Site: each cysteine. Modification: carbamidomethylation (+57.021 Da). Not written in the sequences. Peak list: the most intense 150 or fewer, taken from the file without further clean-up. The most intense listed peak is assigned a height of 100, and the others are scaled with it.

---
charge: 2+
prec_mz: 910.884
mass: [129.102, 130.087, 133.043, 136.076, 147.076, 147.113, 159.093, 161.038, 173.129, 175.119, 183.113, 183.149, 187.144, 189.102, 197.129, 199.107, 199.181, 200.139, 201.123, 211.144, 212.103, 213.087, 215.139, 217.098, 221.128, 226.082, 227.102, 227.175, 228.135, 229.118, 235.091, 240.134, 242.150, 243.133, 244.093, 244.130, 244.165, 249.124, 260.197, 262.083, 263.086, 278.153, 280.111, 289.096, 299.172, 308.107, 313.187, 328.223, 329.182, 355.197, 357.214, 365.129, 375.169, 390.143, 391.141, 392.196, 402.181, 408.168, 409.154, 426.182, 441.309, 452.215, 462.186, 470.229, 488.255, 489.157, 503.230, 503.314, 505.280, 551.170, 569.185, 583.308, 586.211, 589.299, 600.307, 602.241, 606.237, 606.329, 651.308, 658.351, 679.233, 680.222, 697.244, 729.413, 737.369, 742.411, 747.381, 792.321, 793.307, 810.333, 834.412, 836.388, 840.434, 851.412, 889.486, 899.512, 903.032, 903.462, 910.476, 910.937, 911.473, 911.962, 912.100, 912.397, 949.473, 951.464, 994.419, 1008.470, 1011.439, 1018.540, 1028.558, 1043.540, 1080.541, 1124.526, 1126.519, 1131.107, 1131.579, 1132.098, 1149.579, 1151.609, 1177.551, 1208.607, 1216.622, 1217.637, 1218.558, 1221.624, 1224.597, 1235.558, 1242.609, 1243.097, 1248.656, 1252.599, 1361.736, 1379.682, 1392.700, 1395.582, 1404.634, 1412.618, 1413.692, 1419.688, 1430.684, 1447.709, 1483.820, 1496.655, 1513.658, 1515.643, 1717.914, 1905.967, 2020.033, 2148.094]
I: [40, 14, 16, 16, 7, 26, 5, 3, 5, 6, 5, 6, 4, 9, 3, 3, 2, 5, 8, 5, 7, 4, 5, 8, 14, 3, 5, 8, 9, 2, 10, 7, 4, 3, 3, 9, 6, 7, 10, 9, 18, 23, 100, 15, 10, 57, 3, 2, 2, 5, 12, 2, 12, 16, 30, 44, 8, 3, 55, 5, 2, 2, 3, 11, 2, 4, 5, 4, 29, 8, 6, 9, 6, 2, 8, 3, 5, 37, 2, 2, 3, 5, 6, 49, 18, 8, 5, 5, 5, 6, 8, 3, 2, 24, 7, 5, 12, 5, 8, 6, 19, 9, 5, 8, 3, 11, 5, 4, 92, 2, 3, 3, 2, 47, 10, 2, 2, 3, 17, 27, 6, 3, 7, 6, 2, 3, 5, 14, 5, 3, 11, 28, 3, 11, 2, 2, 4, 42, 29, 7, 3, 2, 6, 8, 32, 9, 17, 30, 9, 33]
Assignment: CFTCQICNMTLNMK
Estimated confidence: 99%
Modifications: only the fixed ones
Chemical formula: C73H121N21O23S5
Matched intensity: 53%
Cleavages seen: 12 of 13
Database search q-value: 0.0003
Observed mass: 1819.753 Da
Marked peaks:
m/z 129.102: y1-H2O
m/z 130.087: y1-NH3
m/z 133.043: a1
m/z 147.113: y1
m/z 187.144: TL-CO internal
m/z 197.129: TL-H2O internal
m/z 200.139: LN-CO internal
m/z 215.139: TL internal
m/z 221.128: FT-CO internal
m/z 228.135: LN internal
m/z 242.150: QI internal
m/z 249.124: FT internal
m/z 278.153: y2
m/z 280.111: a2
m/z 289.096: CQ internal
m/z 308.107: b2
m/z 329.182: TLN internal
m/z 375.169: y3-NH3
m/z 390.143: TCQ internal
m/z 391.141: b3-H2O
m/z 392.196: y3
m/z 402.181: CQI internal
m/z 409.154: b3
m/z 488.255: y4-NH3
m/z 503.230: TCQI internal
m/z 505.280: y4
m/z 551.170: b4-H2O
m/z 569.185: b4
m/z 589.299: y5-NH3
m/z 606.329: y5
m/z 679.233: b5-H2O
m/z 680.222: b5-NH3
m/z 697.244: b5
m/z 737.369: y6
m/z 792.321: b6-H2O
m/z 793.307: b6-NH3
m/z 810.333: b6
m/z 851.412: y7
m/z 994.419: y8-NH3
m/z 1011.439: y8
m/z 1124.526: y9
m/z 1235.558: y10-NH3
m/z 1395.582: y11-NH3
m/z 1412.618: y11
m/z 1513.658: y12

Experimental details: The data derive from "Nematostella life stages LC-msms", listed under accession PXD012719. Material from Nematostella vectensis was analysed. Digestion enzyme: trypsin. The experiment used Q Exactive as its mass spectrometer. The software merged each recognised isotope cluster into one peak at charge 1.